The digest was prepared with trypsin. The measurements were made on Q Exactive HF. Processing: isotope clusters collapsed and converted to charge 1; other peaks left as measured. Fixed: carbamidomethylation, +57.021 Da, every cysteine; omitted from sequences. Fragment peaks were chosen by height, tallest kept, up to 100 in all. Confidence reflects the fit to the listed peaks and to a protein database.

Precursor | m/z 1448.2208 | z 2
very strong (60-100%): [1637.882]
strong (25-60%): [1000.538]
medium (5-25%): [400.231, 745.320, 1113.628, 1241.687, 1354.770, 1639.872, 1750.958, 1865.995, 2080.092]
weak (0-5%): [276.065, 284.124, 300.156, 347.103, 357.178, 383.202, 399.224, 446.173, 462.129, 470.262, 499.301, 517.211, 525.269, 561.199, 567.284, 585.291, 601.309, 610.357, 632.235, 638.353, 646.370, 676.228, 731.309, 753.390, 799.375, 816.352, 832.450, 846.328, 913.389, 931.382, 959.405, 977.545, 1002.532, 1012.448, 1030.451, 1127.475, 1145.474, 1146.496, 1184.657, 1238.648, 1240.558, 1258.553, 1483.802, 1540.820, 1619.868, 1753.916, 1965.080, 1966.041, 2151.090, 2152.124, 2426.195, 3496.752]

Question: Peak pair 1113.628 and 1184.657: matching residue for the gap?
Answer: Gap 71.029: alanine (A), residue mass 71.037.

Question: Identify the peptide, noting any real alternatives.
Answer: DALGLDCADVDIPGELGALPAWFVPGAR - confident, 99%

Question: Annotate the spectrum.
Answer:
m/z 400.231: y4
m/z 499.301: y5
m/z 646.370: y6
m/z 832.450: y7
m/z 1000.538: y9
m/z 1113.628: y10
m/z 1184.657: y11
m/z 1241.687: y12
m/z 1354.770: y13
m/z 1483.802: y14
m/z 1540.820: y15
m/z 1637.882: y16
m/z 1750.958: y17
m/z 1865.995: y18
m/z 1965.080: y19
m/z 2080.092: y20
m/z 2151.090: y21
m/z 2426.195: y23
m/z 300.156: b3
m/z 357.178: b4
m/z 470.262: b5
m/z 585.291: b6
m/z 745.320: b7
m/z 816.352: b8
m/z 931.382: b9
m/z 1030.451: b10
m/z 1145.474: b11
m/z 1258.553: b12
m/z 383.202: y4-NH3
m/z 1619.868: y16-H2O
m/z 567.284: b6-H2O
m/z 913.389: b9-H2O
m/z 1012.448: b10-H2O
m/z 1127.475: b11-H2O
m/z 1240.558: b12-H2O
m/z 276.065: int. DC
m/z 284.124: int. PGE
m/z 347.103: int. DCA
m/z 399.224: int. LGLD
m/z 446.173: int. GLDC
m/z 462.129: int. DCAD
m/z 525.269: int. PGELGA

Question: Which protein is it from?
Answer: Alpha/beta hydrolase family protein (SRIMR7_31860, A0ABY3Z8Y9), residues 133 to 160.

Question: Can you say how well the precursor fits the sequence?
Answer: The theoretical m/z is 1448.2209, which gives an error of -0.1 ppm.